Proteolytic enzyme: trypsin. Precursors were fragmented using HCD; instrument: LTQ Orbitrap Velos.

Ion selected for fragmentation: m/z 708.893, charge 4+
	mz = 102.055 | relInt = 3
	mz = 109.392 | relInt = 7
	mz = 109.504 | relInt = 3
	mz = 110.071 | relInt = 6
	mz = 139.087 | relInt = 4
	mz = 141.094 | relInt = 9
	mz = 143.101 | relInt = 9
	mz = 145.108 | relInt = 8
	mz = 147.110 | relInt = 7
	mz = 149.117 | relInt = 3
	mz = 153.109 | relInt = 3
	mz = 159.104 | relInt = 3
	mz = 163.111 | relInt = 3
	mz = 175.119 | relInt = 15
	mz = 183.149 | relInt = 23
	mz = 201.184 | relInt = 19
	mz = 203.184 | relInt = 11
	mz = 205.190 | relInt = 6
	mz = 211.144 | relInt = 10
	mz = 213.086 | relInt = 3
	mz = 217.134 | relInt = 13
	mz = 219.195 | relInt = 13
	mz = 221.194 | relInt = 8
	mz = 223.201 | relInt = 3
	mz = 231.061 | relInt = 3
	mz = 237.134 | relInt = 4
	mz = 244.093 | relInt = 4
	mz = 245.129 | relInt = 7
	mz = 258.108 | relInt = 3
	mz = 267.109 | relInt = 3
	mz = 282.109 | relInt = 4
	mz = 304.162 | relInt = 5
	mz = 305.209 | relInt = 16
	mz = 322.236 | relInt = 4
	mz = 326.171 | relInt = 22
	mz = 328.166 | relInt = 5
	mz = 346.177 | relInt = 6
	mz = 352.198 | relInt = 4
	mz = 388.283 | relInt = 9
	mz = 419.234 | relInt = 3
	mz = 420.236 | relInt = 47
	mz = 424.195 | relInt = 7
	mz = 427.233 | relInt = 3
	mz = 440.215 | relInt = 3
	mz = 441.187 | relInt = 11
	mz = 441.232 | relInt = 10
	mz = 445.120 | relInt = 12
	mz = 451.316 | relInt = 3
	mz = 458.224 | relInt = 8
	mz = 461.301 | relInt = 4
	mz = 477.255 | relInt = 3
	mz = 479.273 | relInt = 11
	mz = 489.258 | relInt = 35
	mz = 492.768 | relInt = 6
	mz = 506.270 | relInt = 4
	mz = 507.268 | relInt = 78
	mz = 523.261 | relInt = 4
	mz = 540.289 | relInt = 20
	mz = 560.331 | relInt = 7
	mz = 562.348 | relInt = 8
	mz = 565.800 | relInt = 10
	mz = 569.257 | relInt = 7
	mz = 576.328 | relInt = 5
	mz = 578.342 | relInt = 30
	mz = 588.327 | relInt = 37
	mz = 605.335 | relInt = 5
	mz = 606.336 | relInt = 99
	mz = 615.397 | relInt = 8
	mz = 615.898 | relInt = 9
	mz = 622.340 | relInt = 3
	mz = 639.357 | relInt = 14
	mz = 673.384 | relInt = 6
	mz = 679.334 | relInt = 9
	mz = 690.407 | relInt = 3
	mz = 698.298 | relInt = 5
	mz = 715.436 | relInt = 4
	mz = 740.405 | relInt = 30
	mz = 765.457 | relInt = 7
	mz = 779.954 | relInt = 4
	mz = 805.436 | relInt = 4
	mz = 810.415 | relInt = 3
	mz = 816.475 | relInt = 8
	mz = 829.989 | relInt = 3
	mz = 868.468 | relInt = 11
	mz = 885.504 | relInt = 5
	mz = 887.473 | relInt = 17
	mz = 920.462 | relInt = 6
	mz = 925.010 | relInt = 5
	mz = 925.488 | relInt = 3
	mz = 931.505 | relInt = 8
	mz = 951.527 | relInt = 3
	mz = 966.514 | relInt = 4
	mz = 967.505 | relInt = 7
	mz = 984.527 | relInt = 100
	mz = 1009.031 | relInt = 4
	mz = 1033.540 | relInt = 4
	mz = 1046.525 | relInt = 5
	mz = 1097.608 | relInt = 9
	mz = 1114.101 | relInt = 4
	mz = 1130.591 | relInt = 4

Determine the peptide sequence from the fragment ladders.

A precursor at m/z 708.893 with charge 4+ means a neutral mass of 2831.543 Da.

For the y series, read from the C-terminus and start from water plus a proton (19.018):
y1 175.119: +156.101 = R
y2 304.162: +129.043 = E
y4 540.289: +236.127 = tentatively H + V, order unknown
y5 639.357: +99.068 = V
y6 740.405: +101.048 = T
y7 887.473: +147.068 = F
y8 984.527: +97.054 = P
y9 1097.608: +113.081 = L/I
The gap from the last y ion to the whole peptide (MH+) is 1734.94, which corresponds to a gap of unknown composition

b series, read from the N-terminus, beginning at a proton (1.007):
b1 420.236: +419.229 = D with the terminal +304.21
b2 507.268: +87.032 = S
b3 606.336: +99.068 = V
b5 816.475: +210.139 = tentatively L/I + P, order unknown
b6 931.505: +115.030 = D
b7 1046.525: +115.020 = D

Joining the ladders at b 1046.525 and y 1097.608: 689.42 = a gap of unknown composition

What the steps support is [iTRAQ8plex]-DSV<210.139>DD<689.42>LPFTV<236.127>ER; they leave the rest open. Any L could be I.

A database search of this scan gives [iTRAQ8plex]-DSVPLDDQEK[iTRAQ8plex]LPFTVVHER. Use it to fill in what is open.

PL weighs 210.137, for the gap of 210.139.
QEK[iTRAQ8plex] weighs 689.401, for the gap of 689.42.
VH weighs 236.127, for the gap of 236.127.
Its calculated mass is 2831.528 Da, and the precursor gives 2831.543.

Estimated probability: 0.90
Assigned peaks: 102.055 [immonium E], 110.071 [immonium H], 175.119 [y1], 183.149 [PL-CO internal], 211.144 [PL internal], 217.134 [PF-CO internal], 231.061 [DD internal], 237.134 [VH internal], 244.093 [DQ internal], 245.129 [PF internal], 258.108 [QE internal], 267.109 [HE internal], 304.162 [y2], 305.209 [whole tag], 326.171 [PLD internal], 328.166 [PFT-H2O internal], 346.177 [PFT internal], 420.236 [b1], 424.195 [y3-NH3], 479.273 [a2], 489.258 [b2-H2O], 492.768 [y8++], 507.268 [b2], 523.261 [y4-NH3], 540.289 [y4], 562.348 [EK[iTRAQ8plex] internal], 569.257 [PLDDQ internal], 578.342 [a3], 588.327 [b3-H2O], 606.336 [b3], 622.340 [y5-NH3], 639.357 [y5], 690.407 [QEK[iTRAQ8plex] internal], 698.298 [PLDDQE internal], 740.405 [y6], 765.457 [y10++], 805.436 [DQEK[iTRAQ8plex] internal], 816.475 [b5], 829.989 [y11++], 868.468 [b10++], 885.504 [y12-NH3++], 887.473 [y7], 925.010 [b11++], 931.505 [b6], 951.527 [y13++], 966.514 [y8-H2O], 967.505 [y8-NH3], 984.527 [y8], 1009.031 [y14++], 1046.525 [b7], 1097.608 [y9], 1114.101 [y16++]